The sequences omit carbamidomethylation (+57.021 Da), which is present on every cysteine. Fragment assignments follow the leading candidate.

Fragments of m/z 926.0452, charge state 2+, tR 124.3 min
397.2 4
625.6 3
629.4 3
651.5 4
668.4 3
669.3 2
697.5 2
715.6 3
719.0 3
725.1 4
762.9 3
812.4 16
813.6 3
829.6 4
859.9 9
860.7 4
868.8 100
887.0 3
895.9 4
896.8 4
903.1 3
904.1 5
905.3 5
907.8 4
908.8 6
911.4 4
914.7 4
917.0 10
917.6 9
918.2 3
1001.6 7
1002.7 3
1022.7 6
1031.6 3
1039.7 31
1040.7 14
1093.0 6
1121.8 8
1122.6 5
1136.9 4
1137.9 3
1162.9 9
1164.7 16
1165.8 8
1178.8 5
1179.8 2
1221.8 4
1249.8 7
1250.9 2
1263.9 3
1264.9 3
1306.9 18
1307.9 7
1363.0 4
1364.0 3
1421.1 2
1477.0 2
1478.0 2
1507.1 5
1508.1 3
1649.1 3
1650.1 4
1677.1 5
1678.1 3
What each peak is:
- y6, 715.6
- y7, 829.6
- y9, 1039.7
- y16²⁺, 868.8
- b13, 1363.0
- b14, 1477.0
- b16, 1677.1
- y6-H2O, 697.5
- y10-NH3, 1178.8
- y12-NH3, 1306.9
- y16-H2O²⁺, 859.9
- b4-H2O, 397.2
- a12, 1221.8
- a16, 1649.1
- b8 or y15²⁺, 812.4
- precursor-H2O²⁺, 917.0
- y9 iso1, 1040.7
- y10-NH3 iso1, 1179.8
- y12-NH3 iso1, 1307.9
- b13 iso1, 1364.0
- b14 iso1, 1478.0
- b16 iso1, 1678.1
Sequence: DIVSIGARPINLLNSLR
Match confidence: 99%
Lower-ranked matches: -
Modifications: none; Precursor error: +1.1 ppm; Protein match: Phosphoribosylformylglycinamidine synthase subunit PurL (purL, A6QFS7); Neutral mass: 1850.076 Da

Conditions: Source species: Staphylococcus aureus subsp. aureus str. Newman. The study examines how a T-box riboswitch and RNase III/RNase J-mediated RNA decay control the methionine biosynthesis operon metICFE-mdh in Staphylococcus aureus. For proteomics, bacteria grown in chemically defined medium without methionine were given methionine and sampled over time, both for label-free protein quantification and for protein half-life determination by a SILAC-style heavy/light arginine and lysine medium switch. Enzymatic digestion was performed using trypsin. How were the ions fragmented? By CID. MS2 resolution: low (0.5 m/z tolerance).